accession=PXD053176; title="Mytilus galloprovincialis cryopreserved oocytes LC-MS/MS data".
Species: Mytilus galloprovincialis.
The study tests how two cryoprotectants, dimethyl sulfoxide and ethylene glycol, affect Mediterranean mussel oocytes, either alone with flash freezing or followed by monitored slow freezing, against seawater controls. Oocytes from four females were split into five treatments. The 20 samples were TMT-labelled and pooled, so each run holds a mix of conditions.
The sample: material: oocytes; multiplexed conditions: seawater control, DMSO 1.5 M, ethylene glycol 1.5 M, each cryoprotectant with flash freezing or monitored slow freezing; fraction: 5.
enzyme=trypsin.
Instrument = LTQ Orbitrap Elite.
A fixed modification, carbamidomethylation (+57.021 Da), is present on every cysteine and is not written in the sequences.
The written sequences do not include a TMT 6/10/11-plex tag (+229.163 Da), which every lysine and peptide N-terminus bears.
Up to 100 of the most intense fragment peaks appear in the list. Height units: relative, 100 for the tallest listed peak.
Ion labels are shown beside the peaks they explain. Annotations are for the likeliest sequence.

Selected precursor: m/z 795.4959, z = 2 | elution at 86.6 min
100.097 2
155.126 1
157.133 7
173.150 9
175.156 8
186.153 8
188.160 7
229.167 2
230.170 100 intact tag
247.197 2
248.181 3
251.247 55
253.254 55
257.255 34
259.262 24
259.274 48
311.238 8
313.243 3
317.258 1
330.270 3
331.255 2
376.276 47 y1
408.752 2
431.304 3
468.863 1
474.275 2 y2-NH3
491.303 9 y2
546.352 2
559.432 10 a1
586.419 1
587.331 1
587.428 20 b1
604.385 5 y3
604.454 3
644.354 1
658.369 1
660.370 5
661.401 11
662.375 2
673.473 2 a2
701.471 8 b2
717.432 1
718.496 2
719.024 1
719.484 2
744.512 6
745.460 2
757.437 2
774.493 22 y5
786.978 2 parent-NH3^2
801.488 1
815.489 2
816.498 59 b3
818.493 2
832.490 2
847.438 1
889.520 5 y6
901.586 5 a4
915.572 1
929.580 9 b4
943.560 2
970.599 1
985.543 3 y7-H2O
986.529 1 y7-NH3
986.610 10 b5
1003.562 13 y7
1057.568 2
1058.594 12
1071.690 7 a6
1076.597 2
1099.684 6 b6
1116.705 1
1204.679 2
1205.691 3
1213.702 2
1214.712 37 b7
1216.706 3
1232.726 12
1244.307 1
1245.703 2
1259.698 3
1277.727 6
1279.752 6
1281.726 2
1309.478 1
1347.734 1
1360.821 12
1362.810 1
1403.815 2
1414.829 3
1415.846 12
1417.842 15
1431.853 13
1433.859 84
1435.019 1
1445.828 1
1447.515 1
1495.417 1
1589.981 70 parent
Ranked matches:
1. KNDLGLDK (very strong, 99%)
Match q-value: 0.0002; Protein's organism: Mytilus galloprovincialis; Observed mass: 1588.977 Da; Order not shown by the fragments: none